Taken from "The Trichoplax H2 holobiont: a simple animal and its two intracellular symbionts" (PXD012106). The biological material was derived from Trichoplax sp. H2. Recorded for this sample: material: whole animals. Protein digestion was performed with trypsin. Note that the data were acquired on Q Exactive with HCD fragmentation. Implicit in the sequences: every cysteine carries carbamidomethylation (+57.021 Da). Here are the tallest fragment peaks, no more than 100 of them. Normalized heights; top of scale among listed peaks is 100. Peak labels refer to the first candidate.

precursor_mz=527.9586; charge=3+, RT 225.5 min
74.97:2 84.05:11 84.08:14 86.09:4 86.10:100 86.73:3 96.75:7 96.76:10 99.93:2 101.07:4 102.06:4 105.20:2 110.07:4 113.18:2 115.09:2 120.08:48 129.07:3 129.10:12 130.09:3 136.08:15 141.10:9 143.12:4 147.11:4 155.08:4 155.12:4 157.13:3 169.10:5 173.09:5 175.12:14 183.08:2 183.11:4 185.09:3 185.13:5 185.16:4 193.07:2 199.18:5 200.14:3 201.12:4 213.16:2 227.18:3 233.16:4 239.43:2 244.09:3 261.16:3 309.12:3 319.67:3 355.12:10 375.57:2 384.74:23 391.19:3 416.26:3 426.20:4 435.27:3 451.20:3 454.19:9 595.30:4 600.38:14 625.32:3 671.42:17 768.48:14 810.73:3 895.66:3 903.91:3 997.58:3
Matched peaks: 175.12 = y1 +R | 416.26 = y3 +QL | 600.38 = y5 +AL | 671.42 = y6 +A | 768.48 = y7 +P | 384.74 = y7++ | 997.58 = y10 +AAS | 183.08 = b2-H2O | 355.12 = b4-H2O | 454.19 = b5-H2O | 102.06 = a1 | 173.09 = a2 | 129.07 = int(AG) | 141.10 = int(PA-CO) | 157.13 = int(IA-CO) | 169.10 = int(PA) | 185.09 = int(SP) | 185.13 = int(IA) | 185.16 = int(VI-CO) | 213.16 = int(VI) | 244.09 = int(AGD) | 84.05 = immonium E-H2O | 86.10 = immonium L/I | 101.07 = immonium Q
Proposed peptide: EAGDVIAASPAALQLR (prob. 0.90)
Molecular formula: C68H116N20O23; Monoisotopic mass: 1580.8522 Da; Intensity explained: 56%; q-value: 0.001; Residues the ladder does not order: E1-I6, A7-S9, A12-L13, Q14-L15